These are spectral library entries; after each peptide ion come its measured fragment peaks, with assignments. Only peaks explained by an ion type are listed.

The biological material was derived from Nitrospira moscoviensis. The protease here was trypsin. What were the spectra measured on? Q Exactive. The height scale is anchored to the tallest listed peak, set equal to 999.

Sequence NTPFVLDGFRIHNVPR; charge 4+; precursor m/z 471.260
785.428 : 247 [y13++]
735.431 : 124 [y6]
711.901 : 404 [y12++]
703.394 : 70 [y12-NH3++]
662.369 : 579 [y11++]
622.344 : 152 [y5]
605.826 : 533 [y10++]
548.315 : 999 [y9++]
541.279 : 90 [b5-H2O]
539.801 : 71 [y9-NH3++]
485.280 : 246 [y4]
468.259 : 75 [y4-NH3]
371.237 : 91 [y3]
344.198 : 148 [internal-PFV]
272.173 : 779 [y2]
255.144 : 313 [y2-NH3]
247.145 : 77 [internal-FV]
245.129 : 607 [internal-PF]
219.150 : 396 [internal-FV-CO]
217.134 : 869 [internal-PF-CO]
216.098 : 263 [b2]
199.070 : 69 [b2-NH3]
189.105 : 79 [a2 isotope]
188.104 : 544 [a2]
186.123 : 78 [y3++]
175.120 : 531 [y1]
158.093 : 116 [y1-NH3]
Confidence in the match: 99%

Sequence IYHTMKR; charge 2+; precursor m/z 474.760
835.424 : 70 [y6]
672.364 : 359 [y5]
535.303 : 557 [y4]
518.276 : 53 [y4-NH3]
517.288 : 63 [y4-H2O]
434.254 : 75 [y3]
418.217 : 53 [y6++]
414.215 : 67 [b3]
409.212 : 141 [y6-H2O++]
336.685 : 291 [y5++]
327.680 : 179 [y5-H2O++]
301.131 : 174 [internal-YH]
286.188 : 65 [y2-NH3]
249.160 : 389 [a2]
239.114 : 141 [internal-HT]
175.119 : 617 [y1]
136.076 : 633 [imm(Y)]
112.088 : 48 [imm(R-NH3)]
110.072 : 999 [imm(H)]
86.097 : 829 [imm(L/I)]
84.082 : 288 [imm(K-NH3)]
74.061 : 85 [imm(T)]
Confidence in the match: 99%

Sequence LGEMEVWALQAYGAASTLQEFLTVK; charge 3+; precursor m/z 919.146
1527.812 : 183 [y14]
1364.745 : 497 [y13]
1307.714 : 205 [y12]
1236.687 : 500 [y11]
1228.604 : 434 [b11]
1165.651 : 848 [y10]
1157.578 : 214 [b10]
1078.621 : 458 [y9]
1029.504 : 365 [b9]
977.570 : 604 [y8]
916.424 : 999 [b8]
864.486 : 790 [y7]
847.461 : 398 [y7-NH3]
845.394 : 387 [b7]
736.424 : 653 [y6]
659.306 : 538 [b6]
607.384 : 643 [y5]
560.237 : 465 [b5]
542.235 : 184 [b5-H2O]
499.269 : 274 [internal-WALQ]
460.314 : 555 [y4]
447.157 : 246 [internal-GEME]
405.178 : 250 [internal-QEF]
384.227 : 198 [internal-ALQA]
363.168 : 292 [internal-QAY]
360.159 : 353 [internal-MEV]
357.193 : 190 [internal-VWA]
347.230 : 970 [y3]
318.113 : 194 [internal-GEM]
313.187 : 584 [internal-ALQ]
300.156 : 628 [b3]
292.130 : 754 [internal-AYG]
261.090 : 574 [internal-EM]
258.124 : 315 [internal-WA]
246.182 : 399 [y2]
242.150 : 695 [internal-LQ]
235.108 : 188 [internal-AY]
221.093 : 370 [internal-YG]
215.140 : 263 [internal-TL]
207.113 : 304 [internal-AY-CO]
201.124 : 213 [internal-TV]
200.103 : 408 [internal-QA]
197.129 : 198 [internal-TL-H2O]
Confidence in the match: 99%

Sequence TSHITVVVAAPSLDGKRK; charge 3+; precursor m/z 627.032
1142.685 : 91 [y11 isotope]
1141.672 : 67 [y11]
1042.604 : 219 [y10]
971.563 : 222 [y9]
908.528 : 117 [b9]
900.528 : 999 [y8]
883.511 : 89 [y8-NH3]
882.510 : 88 [y8-H2O]
837.489 : 218 [b8]
819.475 : 65 [b8-H2O]
803.476 : 320 [y7]
780.430 : 110 [b16-NH3++]
738.417 : 632 [b7]
716.441 : 168 [y6]
639.347 : 326 [b6]
621.337 : 271 [b6-H2O]
603.358 : 229 [y5]
540.280 : 125 [b5]
522.270 : 117 [b5-H2O]
488.332 : 550 [y4]
486.288 : 68 [y9++]
471.304 : 73 [y4-NH3]
450.767 : 475 [y8++]
439.232 : 184 [b4]
411.238 : 68 [a4]
326.147 : 421 [b3]
308.136 : 156 [b3-H2O]
303.216 : 75 [y2]
300.193 : 96 [internal-TVV]
251.151 : 87 [internal-HI]
229.120 : 91 [internal-LD]
223.155 : 103 [internal-HI-CO]
215.139 : 69 [internal-IT]
201.124 : 365 [internal-TV]
185.092 : 171 [internal-PS]
173.129 : 166 [internal-TV-CO]
171.113 : 84 [internal-VA]
169.097 : 109 [internal-AP]
167.081 : 65 [internal-PS-H2O]
157.098 : 192 [internal-PS-CO]
141.103 : 64 [internal-AP-CO]
130.087 : 76 [y1-NH3]
Confidence in the match: 99%

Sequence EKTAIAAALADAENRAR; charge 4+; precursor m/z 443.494
885.419 : 169 [y8-NH3]
814.381 : 231 [y7-NH3]
756.432 : 77 [b8]
699.354 : 196 [y6-NH3]
614.822 : 111 [y12++]
614.357 : 114 [b6]
596.342 : 154 [b6-H2O]
579.307 : 302 [y11++]
543.787 : 560 [y10++]
543.313 : 74 [b5]
525.304 : 118 [b5-H2O]
508.269 : 628 [y9++]
499.275 : 210 [y4-NH3]
451.726 : 907 [y8++]
430.232 : 82 [b4]
416.207 : 303 [y7++]
412.219 : 236 [b4-H2O]
358.694 : 999 [y6++]
300.157 : 83 [internal-LAD]
286.176 : 87 [internal-TAI]
258.654 : 337 [y4++]
258.145 : 238 [b2]
256.167 : 122 [internal-AIA]
246.156 : 130 [y2]
240.134 : 249 [b2-H2O]
214.119 : 95 [internal-AAA]
187.072 : 143 [internal-AD]
185.129 : 280 [internal-AI]
175.119 : 415 [y1]
173.092 : 133 [internal-TA]
159.077 : 109 [internal-AD-CO]
157.134 : 527 [internal-AI-CO]
143.082 : 200 [internal-AA]
Confidence in the match: 98%

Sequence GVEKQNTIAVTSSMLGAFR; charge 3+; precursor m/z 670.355
1139.581 : 247 [y11]
1068.557 : 182 [y10]
969.484 : 505 [y9]
941.510 : 225 [b9]
870.466 : 211 [b8]
868.434 : 474 [y8]
781.405 : 384 [y7]
757.384 : 285 [b7]
739.383 : 179 [b7-H2O]
694.372 : 228 [y6]
563.331 : 454 [y5]
485.251 : 156 [y9++]
450.246 : 532 [y4]
305.161 : 132 [y2-NH3]
242.150 : 135 [internal-LGA]
175.120 : 999 [y1]
158.093 : 224 [y1-NH3]
157.097 : 183 [b2]
Confidence in the match: 99%